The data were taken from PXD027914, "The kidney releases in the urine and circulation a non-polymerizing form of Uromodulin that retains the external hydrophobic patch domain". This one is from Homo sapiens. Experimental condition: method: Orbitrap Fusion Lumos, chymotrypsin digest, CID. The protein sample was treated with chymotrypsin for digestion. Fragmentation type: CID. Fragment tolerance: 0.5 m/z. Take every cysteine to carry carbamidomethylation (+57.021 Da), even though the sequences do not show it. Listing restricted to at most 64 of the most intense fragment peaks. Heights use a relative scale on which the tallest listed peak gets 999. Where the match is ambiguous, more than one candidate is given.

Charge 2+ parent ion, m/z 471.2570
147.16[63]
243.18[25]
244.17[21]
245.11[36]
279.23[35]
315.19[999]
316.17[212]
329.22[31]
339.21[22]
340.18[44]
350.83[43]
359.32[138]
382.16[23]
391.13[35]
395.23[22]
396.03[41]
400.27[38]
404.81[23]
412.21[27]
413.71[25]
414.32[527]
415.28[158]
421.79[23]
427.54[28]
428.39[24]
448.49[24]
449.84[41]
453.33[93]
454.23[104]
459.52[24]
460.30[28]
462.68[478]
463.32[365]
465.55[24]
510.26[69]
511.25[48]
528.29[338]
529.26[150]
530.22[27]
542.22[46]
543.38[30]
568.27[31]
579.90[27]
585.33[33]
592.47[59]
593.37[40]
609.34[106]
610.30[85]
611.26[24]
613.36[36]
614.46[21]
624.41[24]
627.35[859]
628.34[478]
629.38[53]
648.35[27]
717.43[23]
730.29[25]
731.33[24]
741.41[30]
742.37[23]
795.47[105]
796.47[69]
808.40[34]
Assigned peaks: y1 +Q = 147.16; y3 +PA = 315.19; y4 +V = 414.32; y5 +Q = 542.22; y6 +A = 613.36; y8 +GA = 741.41; b4 = 329.22; b5 +A = 400.27; b6 +Q = 528.29; b7 +V = 627.35; b9 +PA = 795.47; b5-H2O = 382.16; b6-H2O = 510.26; b7-H2O = 609.34; p-H2O++ = 462.68; y4 isotope = 415.28; b6 isotope = 529.26; b9 isotope = 796.47
Candidate: TVGAAQVPAQ (0.99)
Modifications: none | Monoisotopic mass: 940.4978 Da | Mass error: +1.8 ppm | Matched intensity: 61% | Taxon: Homo sapiens | Order taken from the database: T1-V2, G3-A4, P8-A9